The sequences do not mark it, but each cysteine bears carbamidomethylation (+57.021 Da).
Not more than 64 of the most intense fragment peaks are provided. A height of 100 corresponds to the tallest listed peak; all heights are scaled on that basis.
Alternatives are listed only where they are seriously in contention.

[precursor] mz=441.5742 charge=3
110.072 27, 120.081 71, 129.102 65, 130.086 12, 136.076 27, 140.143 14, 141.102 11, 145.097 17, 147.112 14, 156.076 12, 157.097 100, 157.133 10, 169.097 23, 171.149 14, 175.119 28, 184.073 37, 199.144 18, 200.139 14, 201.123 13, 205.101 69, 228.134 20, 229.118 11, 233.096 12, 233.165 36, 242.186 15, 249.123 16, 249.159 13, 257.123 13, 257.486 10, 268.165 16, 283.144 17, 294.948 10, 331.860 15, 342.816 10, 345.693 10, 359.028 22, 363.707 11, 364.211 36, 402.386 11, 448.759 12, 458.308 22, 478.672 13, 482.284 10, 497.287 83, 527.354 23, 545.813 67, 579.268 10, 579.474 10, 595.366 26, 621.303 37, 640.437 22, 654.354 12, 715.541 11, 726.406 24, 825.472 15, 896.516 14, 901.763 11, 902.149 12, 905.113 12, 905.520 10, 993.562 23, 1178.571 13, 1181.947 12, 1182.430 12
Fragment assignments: {"175.119": "y(1)", "458.308": "y(4)", "595.366": "y(5)", "726.406": "y(6)", "363.707": "y(6)^2", "825.472": "y(7)", "896.516": "y(8)", "448.759": "y(8)^2", "993.562": "y(9)", "497.287": "y(9)^2", "331.860": "y(9)^3", "545.813": "y(10)^2", "364.211": "y(10)^3", "233.096": "b(2)", "205.101": "a(2)", "268.165": "int PAV", "110.072": "imm(H)"}
Possible sequences:
1. TMPPAVMHALVR (confident)
Theoretical neutral mass: 1321.6999 Da; Mass error: +0.7 ppm; Bonds covered: 8 of 11; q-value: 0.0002; Protein: Box C/D snoRNA protein 1 (A0A0F7SJ44); Protein positions: 371-382; Order taken from the database: T1-M2, A9-V11

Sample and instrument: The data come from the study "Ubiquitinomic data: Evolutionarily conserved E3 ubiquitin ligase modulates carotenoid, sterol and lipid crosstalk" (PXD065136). The material is from Phaffia rhodozyma. Experimental condition: strain: CBS 6938; genotype: wild type; material: cells; time: 12 h culture; extract: K-ε-GG ubiquitin remnant peptide enrichment. Digestion: trypsin. Instrument used: Q Exactive HF-X. Fragmentation used: HCD.